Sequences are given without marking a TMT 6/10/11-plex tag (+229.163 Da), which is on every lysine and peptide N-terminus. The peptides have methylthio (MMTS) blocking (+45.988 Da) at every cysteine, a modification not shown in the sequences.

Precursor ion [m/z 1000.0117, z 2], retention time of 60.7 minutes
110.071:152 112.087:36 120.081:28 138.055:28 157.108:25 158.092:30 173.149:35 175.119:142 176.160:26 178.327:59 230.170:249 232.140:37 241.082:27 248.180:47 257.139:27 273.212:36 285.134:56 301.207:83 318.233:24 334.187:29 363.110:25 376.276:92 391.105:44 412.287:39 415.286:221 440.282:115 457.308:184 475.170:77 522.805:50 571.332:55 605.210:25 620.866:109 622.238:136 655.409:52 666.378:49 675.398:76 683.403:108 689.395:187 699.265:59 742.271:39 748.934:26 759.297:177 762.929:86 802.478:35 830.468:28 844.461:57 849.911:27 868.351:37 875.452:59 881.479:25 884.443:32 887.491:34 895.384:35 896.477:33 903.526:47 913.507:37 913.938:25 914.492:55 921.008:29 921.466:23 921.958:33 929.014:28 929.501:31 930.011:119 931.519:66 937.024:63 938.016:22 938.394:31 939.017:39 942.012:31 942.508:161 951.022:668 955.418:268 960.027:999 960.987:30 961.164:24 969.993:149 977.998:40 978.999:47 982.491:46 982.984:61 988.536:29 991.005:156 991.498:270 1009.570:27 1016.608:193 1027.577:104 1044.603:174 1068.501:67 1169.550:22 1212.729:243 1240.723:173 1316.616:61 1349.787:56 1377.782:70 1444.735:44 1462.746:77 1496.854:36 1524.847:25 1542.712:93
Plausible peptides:
#1 ARPEFTLPVHFY[+79.9663]GR (confidence 0.99)
Chemical formula: C88[13C]4H137N23[15N]O24P
Calculated mass: 1998.0080 Da
Precursor mass error: +0.4 ppm
Bonds covered: 12 of 13
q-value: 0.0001
Precursor neutral mass: 1998.009 Da
Residues whose order the peaks leave open: P3-E4
Matched peaks: 110.071 is immonium H; 112.087 is immonium R-NH3; 120.081 is immonium F; 157.108 is y1-H2O; 158.092 is y1-NH3; 175.119 is y1; 230.170 is cleaved tag; 232.140 is y2; 257.139 is internal HF-CO; 273.212 is a1; 285.134 is internal HF; 301.207 is b1; 334.187 is internal PVH; 363.110 is internal FY[+79.9663]-CO; 391.105 is internal FY[+79.9663]; 440.282 is b2-NH3; 457.308 is b2; 475.170 is y3; 522.805 is b7 2+; 571.332 is b8 2+; 605.210 is y4-NH3; 620.866 is b9 2+; 622.238 is y4; 655.409 is a4; 666.378 is b4-NH3; 683.403 is b4; 689.395 is b10 2+; 742.271 is y5-NH3; 759.297 is y5; 762.929 is b11 2+; 802.478 is a5; 830.468 is b5; 849.911 is y13 2+; 884.443 is b12 2+; 903.526 is a6; 913.507 is b6-H2O; 914.492 is b6-NH3; 931.519 is b6; 938.394 is y7-NH3; 951.022 is p-H3PO4 2+; 955.418 is y7; 991.005 is p-H2O 2+; 991.498 is p-NH3 2+; 1016.608 is a7; 1027.577 is b7-NH3; 1044.603 is b7; 1068.501 is y8; 1169.550 is y9; 1212.729 is a9; 1240.723 is b9; 1316.616 is y10; 1349.787 is a10; 1377.782 is b10; 1496.854 is a11; 1524.847 is b11; 1542.712 is y12

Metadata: The biological material was derived from Mus musculus. Experimental condition: strain: C57BL/6J; material: quadriceps muscle; extract: TiO2 phosphopeptide enrichment (acetyl-lysine flow-through); sex: male; mixed groups: young, aged, aged + Corylin, pooled reference. Peptides were produced with trypsin as the protease. What were the spectra measured on? Orbitrap Fusion Lumos.